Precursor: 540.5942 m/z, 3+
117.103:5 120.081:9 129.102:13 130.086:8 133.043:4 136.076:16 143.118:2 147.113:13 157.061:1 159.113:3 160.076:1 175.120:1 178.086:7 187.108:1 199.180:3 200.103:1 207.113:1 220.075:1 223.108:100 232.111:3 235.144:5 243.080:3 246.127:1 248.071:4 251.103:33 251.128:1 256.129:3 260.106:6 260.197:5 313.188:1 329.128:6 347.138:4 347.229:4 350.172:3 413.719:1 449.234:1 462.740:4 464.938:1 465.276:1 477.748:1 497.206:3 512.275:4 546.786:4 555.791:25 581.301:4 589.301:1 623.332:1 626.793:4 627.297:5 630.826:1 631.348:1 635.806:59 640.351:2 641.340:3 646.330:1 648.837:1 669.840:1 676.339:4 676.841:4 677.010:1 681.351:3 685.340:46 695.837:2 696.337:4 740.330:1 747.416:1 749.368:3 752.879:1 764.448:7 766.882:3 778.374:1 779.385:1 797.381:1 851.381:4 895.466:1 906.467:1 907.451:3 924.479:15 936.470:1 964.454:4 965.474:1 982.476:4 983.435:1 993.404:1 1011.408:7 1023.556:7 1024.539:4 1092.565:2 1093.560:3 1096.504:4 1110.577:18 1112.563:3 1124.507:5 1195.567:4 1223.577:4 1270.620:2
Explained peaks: 147.113 y_1, 260.197 y_2, 347.229 y_3, 764.448 y_7, 924.479 y_8, 462.740 y_8(2+), 512.275 y_9(2+), 1110.577 y_10, 555.791 y_10(2+), 635.806 y_11(2+), 685.340 y_12(2+), 251.103 b_2, 350.172 b_3, 129.102 y_1-H2O, 130.086 y_1-NH3, 747.416 y_7-NH3, 906.467 y_8-H2O, 907.451 y_8-NH3, 1092.565 y_10-H2O, 546.786 y_10-H2O(2+), 627.297 y_11-NH3(2+), 676.339 y_12-H2O(2+), 223.108 a_2, 159.113 int SV-CO, 187.108 int SV, 220.075 int C[Carbamidomethyl]S-CO, 232.111 int VC[Carbamidomethyl]-CO, 248.071 int C[Carbamidomethyl]S, 260.106 int VC[Carbamidomethyl], 329.128 int VC[Carbamidomethyl]S-H2O, 347.138 int VC[Carbamidomethyl]S, 120.081 imm. F, 133.043 imm. C(cam), 136.076 imm. Y, 676.841 y_12-H2O(2+) M+1, 1093.560 y_10-H2O M+1
Rank 1: SYVC[Carbamidomethyl]SVC[Carbamidomethyl]GRGFSLK (99%)
Formula: C69H110N20O21S2; Monoisotopic mass: 1618.7596 Da; Precursor error: +0.7 ppm; Intensity explained: 75%; Backbone bonds with an ion: 9 of 13; Organism: Homo sapiens; Residues whose order the peaks leave open: S1-Y2, G8-F11

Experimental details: Source organism: Homo sapiens. Sample details: strain: U2OS; treatment: untreated; time: 0 h; extract: His10-SUMO-2 conjugate purification (denaturing). Protein digestion was performed with trypsin. The peptide ions were fragmented by HCD.